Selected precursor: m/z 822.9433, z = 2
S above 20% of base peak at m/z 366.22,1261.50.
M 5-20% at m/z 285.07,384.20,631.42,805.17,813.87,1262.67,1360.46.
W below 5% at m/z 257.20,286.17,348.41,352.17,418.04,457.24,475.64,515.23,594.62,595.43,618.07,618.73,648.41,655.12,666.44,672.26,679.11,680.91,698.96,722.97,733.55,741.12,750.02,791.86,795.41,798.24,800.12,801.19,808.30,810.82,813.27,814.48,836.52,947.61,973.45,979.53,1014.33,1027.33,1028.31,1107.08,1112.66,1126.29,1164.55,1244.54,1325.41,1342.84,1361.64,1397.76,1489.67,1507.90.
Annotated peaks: 618.07 (y6), 979.53 (y9 +FVD), 1164.55 (y11 +GQ), 1261.50 (y12 +P), 631.42 (y12++), 1360.46 (y13 +V), 680.91 (y13++), 285.07 (b2 +HF), 384.20 (b3 +V), 1027.33 (b9), 1126.29 (b10 +V), 1397.76 (b13 +TGI), 750.02 (b14++ +T), 1244.54 (y12-NH3), 366.22 (b3-H2O), 795.41 (b7-H2O), 813.87 (prec-H2O++), 1028.31 (b9 iso1), 1262.67 (y12 iso1), 1361.64 (y13 iso1)
Sequence: HFVPGQFVDVTGITK (prob. 0.99)
Calculated mass: 1643.8671 Da
Share of listed intensity explained: 77%
Cleavages seen: 8 of 14
Taxon: Oryza sativa

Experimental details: The specimen is from Oryza sativa. Tryptic digests of cultured rice cell proteins, optionally fractionated by SCX or IEF; nanoLC-MS/MS on an LTQ Orbitrap hybrid ion trap-orbitrap. Proteins were proteolysed with trypsin. Spectrometer: LTQ Orbitrap. Fragment m/z values are accurate only to about 0.5.